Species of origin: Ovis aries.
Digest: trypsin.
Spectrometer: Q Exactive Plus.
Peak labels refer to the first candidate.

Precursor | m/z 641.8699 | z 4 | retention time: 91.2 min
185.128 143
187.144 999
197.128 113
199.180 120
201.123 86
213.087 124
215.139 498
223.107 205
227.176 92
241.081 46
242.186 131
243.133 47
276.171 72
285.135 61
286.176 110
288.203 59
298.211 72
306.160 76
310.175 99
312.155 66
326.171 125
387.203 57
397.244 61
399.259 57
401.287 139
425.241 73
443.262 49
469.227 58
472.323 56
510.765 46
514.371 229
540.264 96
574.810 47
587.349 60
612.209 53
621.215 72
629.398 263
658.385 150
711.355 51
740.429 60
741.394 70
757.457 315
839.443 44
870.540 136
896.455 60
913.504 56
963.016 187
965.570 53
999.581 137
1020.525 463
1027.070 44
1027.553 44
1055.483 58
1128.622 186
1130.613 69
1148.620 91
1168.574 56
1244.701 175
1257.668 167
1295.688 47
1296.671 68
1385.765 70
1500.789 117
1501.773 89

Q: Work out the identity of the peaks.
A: 288.203 y2, 401.287 y3, 514.371 y4, 629.398 y5, 757.457 y6, 870.540 y7, 999.581 y8, 1128.622 y9, 1257.668 y10, 1385.765 y11, 1500.789 y12, 963.016 y16++, 1027.070 y17++, 215.139 b2, 286.176 b3, 399.259 b4, 740.429 y6-NH3, 197.128 b2-H2O, 839.443 b15-NH3++, 1130.613 b20-NH3++, 187.144 a2, 185.128 internal LA, 199.180 internal II-CO, 213.087 internal PD, 227.176 internal II, 242.186 internal IK, 243.133 internal EI, 298.211 internal LAI, 326.171 internal PDI, 425.241 internal PDIV, 540.264 internal PDIVD

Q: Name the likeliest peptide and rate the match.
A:
1) TLAIIKPDIVDKEEEIQDIILR, probability 0.99

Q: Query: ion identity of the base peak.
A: The signal at m/z 187.144 corresponds to a2, namely the first 2 residues (TL), charge 1+, minus CO.

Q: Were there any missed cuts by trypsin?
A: Missed after K12; count 1.

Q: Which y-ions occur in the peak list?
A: y2, y3, y4, y5, y6, y7, y8, y9, y10, y11, y12, y16 and y17.